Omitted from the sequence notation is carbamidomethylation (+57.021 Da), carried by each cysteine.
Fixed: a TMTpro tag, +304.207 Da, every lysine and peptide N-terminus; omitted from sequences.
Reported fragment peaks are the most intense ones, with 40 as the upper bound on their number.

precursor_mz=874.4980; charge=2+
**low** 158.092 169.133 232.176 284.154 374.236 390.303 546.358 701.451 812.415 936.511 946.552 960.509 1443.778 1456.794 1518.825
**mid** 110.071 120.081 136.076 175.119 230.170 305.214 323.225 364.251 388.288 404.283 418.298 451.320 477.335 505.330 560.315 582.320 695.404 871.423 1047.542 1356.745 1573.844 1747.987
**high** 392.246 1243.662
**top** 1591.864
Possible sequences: {"SLPVSGTLEQVASR": 0.99}
Mods: only the fixed ones
Precursor error: +0.8 ppm
Share of listed intensity explained: 39%
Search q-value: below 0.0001
Measured neutral mass: 1746.981 Da
Identified fragments:
1243.66  y12
392.25  b1
305.21  intact tag
175.12  y1
1747.99  prec
505.33  b2
560.32  y5
1047.54  y10
1356.75  y13
477.34  a2
364.25  a1
701.45  b4
158.09  y1-NH3
946.55  b7
960.51  y9

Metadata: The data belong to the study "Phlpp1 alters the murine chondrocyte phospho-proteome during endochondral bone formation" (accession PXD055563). Sample organism: Mus musculus. Sample conditions: material: chondrocytes; extract: total protein (unenriched); fraction: 05. Peptides were generated by digestion with trypsin. The data come from Orbitrap Fusion Lumos.